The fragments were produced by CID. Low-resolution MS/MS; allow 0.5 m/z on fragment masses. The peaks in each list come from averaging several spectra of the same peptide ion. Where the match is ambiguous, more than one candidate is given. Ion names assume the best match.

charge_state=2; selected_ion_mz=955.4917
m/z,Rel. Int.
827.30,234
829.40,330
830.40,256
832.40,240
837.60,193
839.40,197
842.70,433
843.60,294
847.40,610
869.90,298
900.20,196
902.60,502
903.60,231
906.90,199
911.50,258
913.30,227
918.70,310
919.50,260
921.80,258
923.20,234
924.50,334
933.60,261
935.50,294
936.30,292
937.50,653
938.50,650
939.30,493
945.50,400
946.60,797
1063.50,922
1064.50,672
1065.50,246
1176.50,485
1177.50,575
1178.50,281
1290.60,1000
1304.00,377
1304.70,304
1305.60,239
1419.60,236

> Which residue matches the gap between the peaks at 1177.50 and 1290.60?
The difference is 113.10, which corresponds to leucine or isoleucine (L/I), residue mass 113.08.

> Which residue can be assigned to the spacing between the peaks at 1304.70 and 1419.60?
Gap: 114.90 | Match: aspartate (D) | Residue mass: 115.03

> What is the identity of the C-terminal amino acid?
K, lysine.

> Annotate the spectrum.
y7 832.40, y9 +AC[+57.0215] 1063.50, y10 +I 1176.50, y11 +K 1304.70, y12 +D 1419.60, y14^2+ +YT 842.70, b7 847.40, b10 +AC[+57.0215]V 1177.50, b11 +L 1290.60, b7-H2O 829.40, prec-H2O^2+ 946.60, y9 13C 1064.50, b10 13C 1178.50, y11 13C 1305.60

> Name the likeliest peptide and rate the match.
1. ILYTDKIAC[+57.0215]VLPSEC[+57.0215]K 99%

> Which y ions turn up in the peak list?
y7, y9, y10, y11, y12 and y14.

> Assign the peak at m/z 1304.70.
Identity of m/z 1304.70: y11 - the last 11 residues (KIACVLPSECK), charge 1+.

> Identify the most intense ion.
m/z 1290.60 is labelled b11, which refers to the first 11 residues (ILYTDKIACVL), charge 1+.

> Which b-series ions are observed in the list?
b7, b10 and b11.